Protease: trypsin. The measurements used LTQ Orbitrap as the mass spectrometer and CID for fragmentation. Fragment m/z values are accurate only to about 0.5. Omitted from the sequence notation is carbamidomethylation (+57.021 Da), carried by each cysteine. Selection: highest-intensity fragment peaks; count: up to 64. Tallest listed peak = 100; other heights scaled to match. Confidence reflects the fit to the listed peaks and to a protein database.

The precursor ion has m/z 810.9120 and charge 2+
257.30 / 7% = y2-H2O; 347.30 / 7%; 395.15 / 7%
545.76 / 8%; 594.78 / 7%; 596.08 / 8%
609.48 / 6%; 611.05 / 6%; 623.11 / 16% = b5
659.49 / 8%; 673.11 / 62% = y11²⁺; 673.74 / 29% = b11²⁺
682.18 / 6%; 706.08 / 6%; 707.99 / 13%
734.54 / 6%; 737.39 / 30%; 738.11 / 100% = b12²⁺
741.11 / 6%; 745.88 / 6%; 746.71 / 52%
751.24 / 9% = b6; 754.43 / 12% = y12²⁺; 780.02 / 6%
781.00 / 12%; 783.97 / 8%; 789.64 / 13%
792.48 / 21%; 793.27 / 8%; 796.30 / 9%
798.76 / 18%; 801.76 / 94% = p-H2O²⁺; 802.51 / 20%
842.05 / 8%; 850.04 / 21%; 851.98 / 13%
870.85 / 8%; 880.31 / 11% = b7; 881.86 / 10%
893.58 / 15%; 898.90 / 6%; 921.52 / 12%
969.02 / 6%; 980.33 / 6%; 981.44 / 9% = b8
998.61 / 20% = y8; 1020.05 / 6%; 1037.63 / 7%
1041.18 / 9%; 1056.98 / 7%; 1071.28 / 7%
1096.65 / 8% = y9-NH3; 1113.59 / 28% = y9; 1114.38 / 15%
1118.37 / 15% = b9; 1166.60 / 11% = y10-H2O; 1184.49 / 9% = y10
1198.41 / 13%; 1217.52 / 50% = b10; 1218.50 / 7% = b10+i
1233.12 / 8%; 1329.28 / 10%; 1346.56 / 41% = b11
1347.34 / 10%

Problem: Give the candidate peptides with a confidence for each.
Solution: LYCADKETHVEKK
Chance of being right: 99%

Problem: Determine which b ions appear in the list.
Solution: b5, b6, b7, b8, b9, b10, b11 and b12.